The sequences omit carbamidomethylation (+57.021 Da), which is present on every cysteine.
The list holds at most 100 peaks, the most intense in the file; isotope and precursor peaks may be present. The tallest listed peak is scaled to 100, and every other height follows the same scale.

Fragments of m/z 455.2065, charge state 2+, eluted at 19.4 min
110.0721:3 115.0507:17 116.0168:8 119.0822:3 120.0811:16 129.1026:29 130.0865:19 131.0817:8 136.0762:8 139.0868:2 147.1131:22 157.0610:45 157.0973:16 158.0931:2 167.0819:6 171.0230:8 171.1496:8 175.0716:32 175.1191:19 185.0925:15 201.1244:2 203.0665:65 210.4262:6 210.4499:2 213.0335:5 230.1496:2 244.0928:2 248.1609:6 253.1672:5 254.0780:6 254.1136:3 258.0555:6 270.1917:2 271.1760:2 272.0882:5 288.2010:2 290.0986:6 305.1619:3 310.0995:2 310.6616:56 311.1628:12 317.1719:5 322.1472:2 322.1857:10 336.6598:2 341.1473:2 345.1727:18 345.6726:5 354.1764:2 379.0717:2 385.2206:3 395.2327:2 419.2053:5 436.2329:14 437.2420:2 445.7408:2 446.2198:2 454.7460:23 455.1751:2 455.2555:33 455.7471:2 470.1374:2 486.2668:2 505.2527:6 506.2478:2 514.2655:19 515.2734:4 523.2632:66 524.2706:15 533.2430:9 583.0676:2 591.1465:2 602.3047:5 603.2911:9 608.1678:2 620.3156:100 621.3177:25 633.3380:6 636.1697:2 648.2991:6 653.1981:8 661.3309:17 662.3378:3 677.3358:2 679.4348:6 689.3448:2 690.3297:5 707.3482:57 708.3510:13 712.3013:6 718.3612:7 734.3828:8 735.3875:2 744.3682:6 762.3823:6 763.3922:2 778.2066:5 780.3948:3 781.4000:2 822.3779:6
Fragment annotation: 175.1191: y1 +R, 322.1857: y2 +F, 436.2329: y3 +N, 523.2632: y4 +S, 620.3156: y5 +P, 310.6616: y5^2, 707.3482: y6 +S, 354.1764: y6^2, 822.3779: y7 +D, 203.0665: b2 +SD, 290.0986: b3 +S, 158.0931: y1-17, 305.1619: y2-17, 419.2053: y3-17, 505.2527: y4-18, 602.3047: y5-18, 603.2911: y5-17, 345.1727: y6-18^2, 272.0882: b3-18, 175.0716: a2, 157.0973: internal SP-28, 167.0819: internal SP-18, 185.0925: internal SP, 120.0811: immonium F, 311.1628: y5^2+i, 345.6726: y6-18^2+i, 621.3177: y5+i, 708.3510: y6+i
Ranked matches:
* SDSPSNFR 0.99
Modified residues: none | Molecular formula: C37H56N12O15 | Theoretical neutral mass: 908.3988 Da | Bond coverage: 7 of 7 | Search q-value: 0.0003 | Species: Clostridioides difficile
Likely also present: IRDEFTK (2+, m/z 454.75): 147.1131: y1, 248.1609: y2, 270.1917: b2, 385.2206: b3, 395.2327: y3, 514.2655: b4, 524.2706: y4, 661.3309: b5, 762.3823: b6

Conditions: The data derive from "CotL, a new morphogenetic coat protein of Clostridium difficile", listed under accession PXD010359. Origin (species): Clostridioides difficile 630. Experimental condition: strain: 630; material: spores; extract: total spore proteins, urea 8 M. Protease used: trypsin. Which instrument and fragmentation? Q Exactive HF and HCD.